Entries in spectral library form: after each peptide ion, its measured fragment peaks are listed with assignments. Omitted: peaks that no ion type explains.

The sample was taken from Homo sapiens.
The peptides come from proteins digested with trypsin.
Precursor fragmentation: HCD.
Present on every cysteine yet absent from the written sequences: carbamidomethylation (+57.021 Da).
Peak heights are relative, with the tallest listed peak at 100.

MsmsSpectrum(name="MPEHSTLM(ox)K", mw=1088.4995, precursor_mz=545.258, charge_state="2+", m_z=np.array([110.072, 129.103, 130.086, 147.113, 201.106, 227.103, 229.101, 294.148, 358.143, 366.689, 422.205, 447.738, 470.731, 479.737, 513.258, 595.313, 668.375, 732.372, 796.366, 797.413, 861.415, 894.470, 943.394, 958.469]), RelativeIntensity=np.array([14, 38, 14, 25, 12, 13, 10, 19, 19, 20, 11, 55, 13, 100, 80, 29, 18, 36, 11, 17, 22, 29, 11, 39]), assignment=["immonium H", "y1-H2O", "y1-NH3", "y1", "a2", "int. PE", "b2", "y2", "b3", "y6(2+)", "y7-H2O(2+)", "y8-CH4SO(2+)", "y8-H2O(2+)", "y8(2+)", "precursor-CH4SO(2+)", "y5", "y6-CH4SO", "y6", "b7", "y7-CH4SO", "y7", "y8-CH4SO", "b8", "y8"])
Probability: 99%

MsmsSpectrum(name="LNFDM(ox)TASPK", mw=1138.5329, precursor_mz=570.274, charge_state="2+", m_z=np.array([84.081, 86.097, 88.040, 120.081, 129.102, 130.086, 147.113, 200.139, 211.108, 228.134, 244.165, 331.198, 503.284, 650.320, 765.345, 848.411, 912.411, 1026.453]), RelativeIntensity=np.array([7, 100, 6, 10, 12, 4, 12, 10, 12, 39, 22, 13, 7, 10, 20, 15, 32, 10]), assignment=["immonium K-NH3", "immonium L/I", "immonium D", "immonium F", "y1-H2O", "y1-NH3", "y1", "a2", "b2-NH3", "b2", "y2", "y3", "y5", "y6", "y7", "y8-CH4SO", "y8", "y9"])
Probability: 99%